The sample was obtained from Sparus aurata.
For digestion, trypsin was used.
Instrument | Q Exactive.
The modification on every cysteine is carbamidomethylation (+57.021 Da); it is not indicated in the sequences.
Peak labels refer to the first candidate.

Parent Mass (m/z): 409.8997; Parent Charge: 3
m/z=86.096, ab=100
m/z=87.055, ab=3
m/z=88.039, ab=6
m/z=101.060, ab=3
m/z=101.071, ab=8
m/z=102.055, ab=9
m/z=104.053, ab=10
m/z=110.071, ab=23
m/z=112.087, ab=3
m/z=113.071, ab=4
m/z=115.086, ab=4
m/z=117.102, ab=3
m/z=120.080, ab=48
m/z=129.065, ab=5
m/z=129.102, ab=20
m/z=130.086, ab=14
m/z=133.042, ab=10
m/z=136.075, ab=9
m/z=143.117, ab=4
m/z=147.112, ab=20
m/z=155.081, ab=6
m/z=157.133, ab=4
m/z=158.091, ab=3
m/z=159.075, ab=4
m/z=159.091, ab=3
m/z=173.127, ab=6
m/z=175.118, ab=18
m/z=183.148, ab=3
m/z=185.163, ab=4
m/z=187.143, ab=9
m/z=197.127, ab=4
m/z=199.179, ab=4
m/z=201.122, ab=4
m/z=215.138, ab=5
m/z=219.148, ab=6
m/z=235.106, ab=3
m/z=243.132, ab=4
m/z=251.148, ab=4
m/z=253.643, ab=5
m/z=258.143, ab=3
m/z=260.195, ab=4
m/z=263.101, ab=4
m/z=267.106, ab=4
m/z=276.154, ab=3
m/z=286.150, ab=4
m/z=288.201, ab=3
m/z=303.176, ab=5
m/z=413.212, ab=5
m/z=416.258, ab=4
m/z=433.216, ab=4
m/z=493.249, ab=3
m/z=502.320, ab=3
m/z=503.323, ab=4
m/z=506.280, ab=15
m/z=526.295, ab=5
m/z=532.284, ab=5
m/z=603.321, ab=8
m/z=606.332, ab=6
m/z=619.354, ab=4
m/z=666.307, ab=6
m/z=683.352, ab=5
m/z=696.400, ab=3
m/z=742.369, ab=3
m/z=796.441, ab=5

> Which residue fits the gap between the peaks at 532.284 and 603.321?
The gap comes to 71.037. The residue that fits is alanine (A), residue mass 71.037.

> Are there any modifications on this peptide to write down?
No.

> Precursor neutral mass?
Result 1226.677 Da; calc: (m/z − 1.00728) × 3.

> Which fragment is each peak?
y(1) at 147.112; y(2) at 276.154; y(3) at 413.212; y(4) at 526.295; y(6) at 696.400; b(2) at 286.150; b(3) at 433.216; b(4) at 532.284; b(5) at 603.321; y(1)-H2O at 129.102; y(1)-NH3 at 130.086; y(2)-H2O at 258.143; a(1) at 102.055; LH internal at 251.148; HE internal at 267.106; imm(L/I) at 86.096; imm(H) at 110.071; imm(R-NH3) at 112.087; imm(F) at 120.080

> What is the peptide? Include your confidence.
ERFVAVLHEK
Estimated confidence: 99%

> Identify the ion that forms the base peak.
The m/z 86.096 peak is imm(L/I), meaning the immonium ion of leucine or isoleucine.

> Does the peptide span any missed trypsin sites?
1 left uncut: after R2.

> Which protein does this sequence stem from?
Receptor expression-enhancing protein (zgc:101744, A0A671VCX6), residues 6 to 15.